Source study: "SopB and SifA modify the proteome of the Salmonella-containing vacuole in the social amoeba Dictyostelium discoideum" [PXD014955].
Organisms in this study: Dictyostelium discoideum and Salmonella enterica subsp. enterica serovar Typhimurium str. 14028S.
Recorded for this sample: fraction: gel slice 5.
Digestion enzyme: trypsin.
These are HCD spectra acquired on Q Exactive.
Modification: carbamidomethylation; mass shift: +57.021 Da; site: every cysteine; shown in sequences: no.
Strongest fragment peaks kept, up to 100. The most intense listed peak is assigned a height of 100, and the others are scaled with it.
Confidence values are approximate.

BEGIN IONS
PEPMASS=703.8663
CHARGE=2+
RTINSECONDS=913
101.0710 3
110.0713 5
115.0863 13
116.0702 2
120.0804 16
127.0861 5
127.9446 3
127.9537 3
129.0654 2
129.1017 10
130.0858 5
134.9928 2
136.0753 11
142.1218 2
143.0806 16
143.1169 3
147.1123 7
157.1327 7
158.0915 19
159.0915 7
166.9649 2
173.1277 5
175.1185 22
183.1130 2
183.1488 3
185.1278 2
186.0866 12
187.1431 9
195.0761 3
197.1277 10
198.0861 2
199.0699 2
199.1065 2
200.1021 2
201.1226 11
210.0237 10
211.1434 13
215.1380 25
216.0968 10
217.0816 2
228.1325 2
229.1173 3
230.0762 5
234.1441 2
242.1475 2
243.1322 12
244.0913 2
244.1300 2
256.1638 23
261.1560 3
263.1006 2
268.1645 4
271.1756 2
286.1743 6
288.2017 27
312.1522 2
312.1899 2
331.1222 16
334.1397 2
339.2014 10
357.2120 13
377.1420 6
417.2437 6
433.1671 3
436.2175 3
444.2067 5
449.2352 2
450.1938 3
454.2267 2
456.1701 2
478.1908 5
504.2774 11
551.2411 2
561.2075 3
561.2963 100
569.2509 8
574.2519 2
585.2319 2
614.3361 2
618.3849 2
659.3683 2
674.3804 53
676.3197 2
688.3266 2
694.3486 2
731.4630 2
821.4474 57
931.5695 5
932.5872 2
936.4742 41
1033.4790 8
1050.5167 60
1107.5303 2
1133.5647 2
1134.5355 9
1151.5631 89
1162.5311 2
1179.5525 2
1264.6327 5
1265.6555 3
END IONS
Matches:
1) AAITNDFIGSELR - high
Mods: none | Mass error: -1.5 ppm | Explained intensity: 77% | Cleavages seen: 11 of 12 | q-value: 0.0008 | Species: Dictyostelium discoideum | Observed mass: 1405.718 Da | Order taken from the database: none
Matched peaks: y5 at 561.30 | y10 at 1151.56 | y9 at 1050.52 | y7 at 821.45 | y6 at 674.38 | y8 at 936.47 | y2 at 288.20 | internal IT at 215.14 | b3 at 256.16 | y1 at 175.12 | y1-NH3 at 158.09 | imm F at 120.08 | internal TND at 331.12 | b2 at 143.08 | b4 at 357.21 | a2 at 115.09 | internal EL at 243.13 | y4 at 504.28 | b4-H2O at 339.20 | internal IT-H2O at 197.13 | internal TN at 216.10 | internal IT-CO at 187.14 | y10-NH3 at 1134.54 | b6-NH3 at 569.25 | internal AI-CO at 157.13 | y3 at 417.24 | internal AIT at 286.17 | internal NDF at 377.14 | internal ITND at 444.21 | internal TNDF at 478.19 | internal ND at 230.08 | internal AIT-H2O at 268.16 | internal DF at 263.10 | internal AI at 185.13 | b5-NH3 at 454.23 | internal TN-H2O at 198.09 | internal SE-H2O at 199.07 | internal SE at 217.08 | y2-NH3 at 271.18